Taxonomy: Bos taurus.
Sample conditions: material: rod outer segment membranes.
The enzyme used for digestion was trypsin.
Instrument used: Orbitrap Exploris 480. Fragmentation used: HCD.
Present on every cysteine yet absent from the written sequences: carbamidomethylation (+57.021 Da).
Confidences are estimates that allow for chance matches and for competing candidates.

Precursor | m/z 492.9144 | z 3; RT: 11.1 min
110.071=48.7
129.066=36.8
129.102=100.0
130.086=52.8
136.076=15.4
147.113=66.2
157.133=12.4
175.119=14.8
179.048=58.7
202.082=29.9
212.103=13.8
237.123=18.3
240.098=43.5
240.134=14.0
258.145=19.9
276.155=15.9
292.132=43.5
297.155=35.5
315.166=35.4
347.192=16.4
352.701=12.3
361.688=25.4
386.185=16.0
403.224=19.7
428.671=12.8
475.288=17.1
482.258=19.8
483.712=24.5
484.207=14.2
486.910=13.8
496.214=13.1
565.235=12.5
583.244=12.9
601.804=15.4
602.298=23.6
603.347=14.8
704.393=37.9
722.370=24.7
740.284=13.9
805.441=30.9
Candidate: QQQESATTQKAEK, very strong, 99%
PTMs: none | Chemical formula: C59H101N19O25 | Calculated monoisotopic mass: 1475.7216 Da | Precursor error: -0.2 ppm | Matched intensity: 51% | Backbone bonds with an ion: 8 of 12 | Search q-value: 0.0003 | Taxon: Bos taurus | Termini: one end was not made by the enzyme | Stretches of unproven order: Q1-E4, S5-A6
Explained peaks: y1-18 129.102 | y1 147.113 | y1-17 130.086 | b2-17 240.098 | y6 704.393 | y7 805.441 | y11-17(2+) 602.298 | y2-18 258.145 | y9(2+) 482.258 | y7(2+) 403.224 | y4 475.288 | y3 347.192 | y2 276.155 | y11-18(2+) 601.804 | y5 603.347 | precursor-18(3+) 486.910 | b4-18 496.214 | b5-18 583.244 | y6(2+) 352.701